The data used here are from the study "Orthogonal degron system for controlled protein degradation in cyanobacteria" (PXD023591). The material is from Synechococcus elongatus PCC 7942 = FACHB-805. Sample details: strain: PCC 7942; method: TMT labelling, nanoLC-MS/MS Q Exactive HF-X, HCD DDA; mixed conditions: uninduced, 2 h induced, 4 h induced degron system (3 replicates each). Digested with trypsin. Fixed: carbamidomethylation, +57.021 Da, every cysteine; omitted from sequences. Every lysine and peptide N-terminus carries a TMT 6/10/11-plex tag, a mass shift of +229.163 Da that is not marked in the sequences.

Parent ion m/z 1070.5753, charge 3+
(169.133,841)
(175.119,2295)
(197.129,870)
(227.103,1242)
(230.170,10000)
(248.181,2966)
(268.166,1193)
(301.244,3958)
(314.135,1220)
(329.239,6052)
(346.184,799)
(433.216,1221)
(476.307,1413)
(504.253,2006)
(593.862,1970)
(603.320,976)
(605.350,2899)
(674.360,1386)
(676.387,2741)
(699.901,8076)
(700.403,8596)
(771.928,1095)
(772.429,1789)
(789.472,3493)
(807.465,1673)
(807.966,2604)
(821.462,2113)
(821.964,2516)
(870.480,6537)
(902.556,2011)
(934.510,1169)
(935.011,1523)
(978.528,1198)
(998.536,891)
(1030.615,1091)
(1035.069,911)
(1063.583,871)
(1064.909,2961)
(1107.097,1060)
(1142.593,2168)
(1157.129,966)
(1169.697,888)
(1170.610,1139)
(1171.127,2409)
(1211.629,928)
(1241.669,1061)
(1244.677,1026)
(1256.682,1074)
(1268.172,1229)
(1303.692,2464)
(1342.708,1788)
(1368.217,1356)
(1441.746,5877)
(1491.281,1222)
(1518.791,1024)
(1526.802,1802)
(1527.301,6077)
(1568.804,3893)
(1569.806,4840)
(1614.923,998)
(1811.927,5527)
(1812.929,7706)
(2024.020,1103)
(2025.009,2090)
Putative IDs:
1. VFEALIQRPDGSVPESLGSQPVAVASGGGR | 99%
Modified residues: only the fixed ones | Precursor error: -0.1 ppm | Backbone bonds with an ion: 21 of 29 | Measured neutral mass: 3208.704 Da
Labelled peaks: internal VP-CO at 169.133, y1 at 175.119, internal VP at 197.129, internal PE at 227.103, intact tag at 230.170, internal PVA at 268.166, a1 at 301.244, internal PES at 314.135, b1 at 329.239, y4 at 346.184, y5 at 433.216, b2 at 476.307, y6 at 504.253, b8++ at 593.862, y7 at 603.320, b3 at 605.350, y8 at 674.360, b4 at 676.387, b10++ at 699.901, b10++ 13C at 700.403, b12++ at 771.928, b12++ 13C at 772.429, b5 at 789.472, b13++ at 821.462, b13++ 13C at 821.964, y10 at 870.480, b6 at 902.556, b15++ at 934.510, b15++ 13C at 935.011, y11 at 998.536, b7 at 1030.615, parent-NH3+++ at 1064.909, y13 at 1142.593, b8-NH3 at 1169.697, y15 at 1342.708, y17 at 1568.804, y17 13C at 1569.806, y20 at 1811.927, y20 13C at 1812.929, y22 at 2024.020, y22 13C at 2025.009